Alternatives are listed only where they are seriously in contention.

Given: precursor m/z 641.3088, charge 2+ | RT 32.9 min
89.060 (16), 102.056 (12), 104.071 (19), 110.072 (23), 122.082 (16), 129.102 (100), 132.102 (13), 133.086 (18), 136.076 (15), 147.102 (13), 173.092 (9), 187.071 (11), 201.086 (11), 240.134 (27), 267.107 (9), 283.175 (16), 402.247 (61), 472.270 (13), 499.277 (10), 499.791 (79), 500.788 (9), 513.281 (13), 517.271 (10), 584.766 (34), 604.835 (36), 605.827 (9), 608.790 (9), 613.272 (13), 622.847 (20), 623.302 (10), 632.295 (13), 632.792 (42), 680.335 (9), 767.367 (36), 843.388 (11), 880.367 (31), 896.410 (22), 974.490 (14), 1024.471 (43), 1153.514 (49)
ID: KEQESYDNRL
Match confidence: 0.99
Could also be: n/a
Modifications: none
Formula: C53H84N16O21
Monoisotopic mass: 1280.5997 Da
Precursor mass error: +2.6 ppm
Explained intensity: 41%
Cleavages seen: 8 of 9
Observed mass: 1280.603 Da
Order taken from the database: N8-R9
Ion assignments: y3 (402.247); y9 (1153.514); y8 (1024.471); prec-NH3++ (632.792); y6 (767.367); b7 (880.367); b2-H2O (240.134); y7 (896.410); imm Y (136.076); y1 (132.102); prec-H2O++ (632.295); imm E (102.056); y4 (517.271); y5 (680.335)

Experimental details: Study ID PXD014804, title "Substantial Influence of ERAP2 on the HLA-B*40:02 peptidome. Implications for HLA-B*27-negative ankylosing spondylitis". This sample is of Homo sapiens origin. Experimental condition: strain: HMy2.C1R transfected with HLA-B*40:02; material: B lymphoblastoid cells; extract: HLA class I-bound peptides (W6/32 immunoaffinity, acid elution). The workflow contained no protease digestion step. Spectra from Q Exactive, fragmentation method HCD.